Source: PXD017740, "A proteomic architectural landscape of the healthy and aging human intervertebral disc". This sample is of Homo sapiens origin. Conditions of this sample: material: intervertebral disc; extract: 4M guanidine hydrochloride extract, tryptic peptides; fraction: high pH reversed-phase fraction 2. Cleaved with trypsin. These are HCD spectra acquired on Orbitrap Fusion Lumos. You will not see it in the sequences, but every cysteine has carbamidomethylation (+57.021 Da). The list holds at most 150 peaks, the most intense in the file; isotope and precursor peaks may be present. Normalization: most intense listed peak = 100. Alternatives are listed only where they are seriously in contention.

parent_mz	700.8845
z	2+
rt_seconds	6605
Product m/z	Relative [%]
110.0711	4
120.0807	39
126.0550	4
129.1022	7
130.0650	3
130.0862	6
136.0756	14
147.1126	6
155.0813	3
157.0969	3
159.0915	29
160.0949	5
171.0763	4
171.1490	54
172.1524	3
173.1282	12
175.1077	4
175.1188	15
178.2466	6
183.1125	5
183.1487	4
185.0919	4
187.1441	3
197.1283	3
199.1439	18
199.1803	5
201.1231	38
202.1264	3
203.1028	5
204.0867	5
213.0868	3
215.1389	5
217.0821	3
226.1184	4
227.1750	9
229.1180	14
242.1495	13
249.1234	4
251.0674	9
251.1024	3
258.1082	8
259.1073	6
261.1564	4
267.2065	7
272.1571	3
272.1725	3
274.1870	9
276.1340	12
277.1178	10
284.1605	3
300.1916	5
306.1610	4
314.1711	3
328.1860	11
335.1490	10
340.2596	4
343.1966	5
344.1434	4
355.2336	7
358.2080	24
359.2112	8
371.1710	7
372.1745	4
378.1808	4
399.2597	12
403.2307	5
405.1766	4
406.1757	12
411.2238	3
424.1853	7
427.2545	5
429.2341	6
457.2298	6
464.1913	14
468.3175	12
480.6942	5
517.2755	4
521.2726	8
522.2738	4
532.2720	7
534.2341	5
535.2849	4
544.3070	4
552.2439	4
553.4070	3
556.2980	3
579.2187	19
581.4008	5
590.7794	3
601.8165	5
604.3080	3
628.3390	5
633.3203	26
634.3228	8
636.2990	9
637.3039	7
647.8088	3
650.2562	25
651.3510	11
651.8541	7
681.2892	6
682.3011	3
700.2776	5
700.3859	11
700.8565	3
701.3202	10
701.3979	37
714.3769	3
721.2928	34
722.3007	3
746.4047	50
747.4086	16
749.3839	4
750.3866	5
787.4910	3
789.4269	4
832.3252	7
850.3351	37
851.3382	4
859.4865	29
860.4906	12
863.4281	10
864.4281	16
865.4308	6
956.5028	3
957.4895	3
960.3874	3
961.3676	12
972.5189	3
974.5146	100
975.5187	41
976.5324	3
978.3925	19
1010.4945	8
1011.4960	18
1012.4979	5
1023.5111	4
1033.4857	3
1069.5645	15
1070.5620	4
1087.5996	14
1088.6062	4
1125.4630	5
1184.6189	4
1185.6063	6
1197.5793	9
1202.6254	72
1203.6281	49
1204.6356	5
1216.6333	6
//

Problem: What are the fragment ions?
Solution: 171.1490 -> a_2 | 172.1524 -> a_2 13C | 175.1188 -> y_1 | 199.1439 -> b_2 | 274.1870 -> y_2 | 314.1711 -> b_3 | 328.1860 -> int. VDL | 344.1434 -> int. DLN(deam) | 399.2597 -> a_4 | 403.2307 -> y_3 | 427.2545 -> b_4 | 457.2298 -> int. DLN(deam)L | 532.2720 -> y_4 | 544.3070 -> y_9^2+ | 601.8165 -> y_10^2+ | 633.3203 -> y_5 | 634.3228 -> y_5 13C | 651.3510 -> y_11^2+ | 651.8541 -> y_11^2+ 13C | 746.4047 -> y_6 | 747.4086 -> y_6 13C | 859.4865 -> y_7 | 860.4906 -> y_7 13C | 956.5028 -> y_8-18 | 957.4895 -> y_8-17 | 974.5146 -> y_8 | 975.5187 -> y_8 13C | 1087.5996 -> y_9 | 1088.6062 -> y_9 13C | 1184.6189 -> y_10-18 | 1185.6063 -> y_10-17 | 1202.6254 -> y_10 | 1203.6281 -> y_10 13C | 1204.6356 -> y_10 13C2

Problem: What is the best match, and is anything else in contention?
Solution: VVDLN(deam)LLTEEVR (prob. 99%)

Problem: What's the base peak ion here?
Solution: m/z 974.5146 is labelled y_8, which refers to the last 8 residues (NLLTEEVR), charge 1+.

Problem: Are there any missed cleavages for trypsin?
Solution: There are none.

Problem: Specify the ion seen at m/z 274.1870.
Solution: Assignment for m/z 274.1870: y_2, i.e. the last 2 residues (VR), charge 1+.

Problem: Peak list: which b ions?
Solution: b2, b3 and b4.